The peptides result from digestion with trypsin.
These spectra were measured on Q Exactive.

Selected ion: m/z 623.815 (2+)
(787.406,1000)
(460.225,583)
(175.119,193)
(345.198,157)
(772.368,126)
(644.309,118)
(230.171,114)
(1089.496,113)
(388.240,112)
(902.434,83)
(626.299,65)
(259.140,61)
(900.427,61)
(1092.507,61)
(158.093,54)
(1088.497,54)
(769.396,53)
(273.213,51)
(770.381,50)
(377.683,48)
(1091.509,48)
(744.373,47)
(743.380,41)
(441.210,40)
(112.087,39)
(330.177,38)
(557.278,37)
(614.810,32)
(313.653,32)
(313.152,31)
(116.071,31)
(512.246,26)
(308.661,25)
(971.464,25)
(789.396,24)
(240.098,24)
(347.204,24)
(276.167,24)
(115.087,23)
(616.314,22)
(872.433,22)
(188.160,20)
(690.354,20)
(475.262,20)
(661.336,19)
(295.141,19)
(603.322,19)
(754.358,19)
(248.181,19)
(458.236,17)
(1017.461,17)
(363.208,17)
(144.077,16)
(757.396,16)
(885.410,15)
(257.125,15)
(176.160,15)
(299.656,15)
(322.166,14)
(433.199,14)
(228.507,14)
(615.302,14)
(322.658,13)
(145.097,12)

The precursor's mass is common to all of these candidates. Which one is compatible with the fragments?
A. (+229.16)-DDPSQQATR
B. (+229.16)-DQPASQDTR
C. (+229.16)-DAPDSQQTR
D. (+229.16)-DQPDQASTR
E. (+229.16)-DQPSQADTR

It's A: (+229.16)-DDPSQQATR. Totals of matched b and y ions: 15 for A, 5 for B, 5 for C, 5 for D and 5 for E.

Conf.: confident
Ions assigned: 175.119: y1 | 276.167: y2 | 347.204: y3 | 475.262: y4 | 603.322: y5 | 690.354: y6 | 787.406: y7 | 902.434: y8 | 345.198: b1 | 460.225: b2 | 557.278: b3 | 644.309: b4 | 772.368: b5 | 900.427: b6 | 971.464: b7 | 158.093: y1-NH3 | 259.140: y2-NH3 | 330.177: y3-NH3 | 458.236: y4-NH3 | 769.396: y7-H2O | 770.381: y7-NH3 | 885.410: y8-NH3 | 626.299: b4-H2O | 754.358: b5-H2O | 616.314: a4 | 744.373: a5 | 872.433: a6 | 614.810: prec-H2O(2+) | 615.302: prec-NH3(2+) | 257.125: int(QQ) | 295.141: int(PSQ-H2O) | 313.152: int(PSQ) | 441.210: int(PSQQ) | 512.246: int(PSQQA) | 112.087: imm(R-NH3) | 230.171: tag ion